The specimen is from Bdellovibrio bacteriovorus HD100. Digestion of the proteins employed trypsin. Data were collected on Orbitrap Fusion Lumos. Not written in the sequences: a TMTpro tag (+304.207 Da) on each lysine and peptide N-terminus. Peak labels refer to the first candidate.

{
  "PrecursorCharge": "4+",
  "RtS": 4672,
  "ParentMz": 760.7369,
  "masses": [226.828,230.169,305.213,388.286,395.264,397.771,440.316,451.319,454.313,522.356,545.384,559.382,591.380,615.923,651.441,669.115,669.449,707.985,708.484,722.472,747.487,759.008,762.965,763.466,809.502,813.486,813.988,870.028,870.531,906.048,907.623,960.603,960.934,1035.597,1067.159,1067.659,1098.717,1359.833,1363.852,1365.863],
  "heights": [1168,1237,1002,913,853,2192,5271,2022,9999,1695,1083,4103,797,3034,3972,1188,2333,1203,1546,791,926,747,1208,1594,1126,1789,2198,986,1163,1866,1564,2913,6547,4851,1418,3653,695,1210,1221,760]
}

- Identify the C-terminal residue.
  The residue is lysine (K).

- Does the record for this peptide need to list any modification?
  No.

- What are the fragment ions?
  cleaved tag 305.213, PLIA internal 395.264, b2^2+ 397.771, y1 451.319, b3^2+ 454.313, y2 522.356, b5^2+ 559.382, TGK internal 591.380, b6^2+ 615.923, b7^2+ 651.441, b11^3+ 669.115, b11^3+ iso1 669.449, b8^2+ 707.985, b8^2+ iso1 708.484, y4 722.472, y9^2+ 762.965, y9^2+ iso1 763.466, y5 809.502, y10^2+ 813.486, y10^2+ iso1 813.988, y11^2+ 870.028, y11^2+ iso1 870.531, b3 907.623, y7 1035.597, y15^2+ 1067.159

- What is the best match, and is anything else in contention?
  KGIPLIAITGKPESSLAK (confidence 0.99)

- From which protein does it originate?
  Polysialic acid capsule expression protein (kpsF, Q6MPN9), residues 114 to 131.